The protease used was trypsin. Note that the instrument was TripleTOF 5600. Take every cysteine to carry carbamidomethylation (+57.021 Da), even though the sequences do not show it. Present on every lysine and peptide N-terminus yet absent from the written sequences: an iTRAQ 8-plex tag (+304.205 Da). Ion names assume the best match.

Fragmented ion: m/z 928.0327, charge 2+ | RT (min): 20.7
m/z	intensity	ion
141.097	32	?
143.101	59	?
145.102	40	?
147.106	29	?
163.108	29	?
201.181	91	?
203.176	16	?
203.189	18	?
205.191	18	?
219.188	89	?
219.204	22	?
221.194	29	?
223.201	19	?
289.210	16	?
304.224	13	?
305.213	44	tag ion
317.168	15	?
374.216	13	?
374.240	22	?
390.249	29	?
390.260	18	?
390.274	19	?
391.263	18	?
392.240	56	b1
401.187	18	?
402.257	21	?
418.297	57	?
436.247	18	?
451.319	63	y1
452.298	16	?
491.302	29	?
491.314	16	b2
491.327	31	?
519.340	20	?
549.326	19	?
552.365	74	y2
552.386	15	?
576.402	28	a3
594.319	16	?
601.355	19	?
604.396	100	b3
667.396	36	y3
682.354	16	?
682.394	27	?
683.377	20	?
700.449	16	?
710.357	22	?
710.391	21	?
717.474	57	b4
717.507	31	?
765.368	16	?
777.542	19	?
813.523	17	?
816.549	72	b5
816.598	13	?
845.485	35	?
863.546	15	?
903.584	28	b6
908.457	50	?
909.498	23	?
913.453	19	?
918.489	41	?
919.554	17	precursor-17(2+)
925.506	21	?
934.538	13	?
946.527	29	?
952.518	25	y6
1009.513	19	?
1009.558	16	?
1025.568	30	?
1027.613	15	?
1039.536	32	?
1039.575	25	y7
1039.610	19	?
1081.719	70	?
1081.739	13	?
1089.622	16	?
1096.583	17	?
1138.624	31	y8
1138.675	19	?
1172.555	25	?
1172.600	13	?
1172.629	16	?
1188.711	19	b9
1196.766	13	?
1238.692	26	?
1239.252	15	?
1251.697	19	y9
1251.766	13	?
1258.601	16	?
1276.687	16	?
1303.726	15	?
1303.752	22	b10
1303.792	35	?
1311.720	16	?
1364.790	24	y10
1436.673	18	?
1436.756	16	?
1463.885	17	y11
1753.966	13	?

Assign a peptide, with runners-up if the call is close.
SVLIVSGEVDTK
Match confidence: 99%

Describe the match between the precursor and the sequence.
Taking 928.0535 as the calculated m/z, the error equals -22.4 ppm.

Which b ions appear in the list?
b1, b2, b3, b4, b5, b6, b9 and b10.

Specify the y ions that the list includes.
y1, y2, y3, y6, y7, y8, y9, y10 and y11.

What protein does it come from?
Mitochondrial outer membrane protein porin (Ahy_B05g079689, A0A444ZAL2), residues 287 to 298.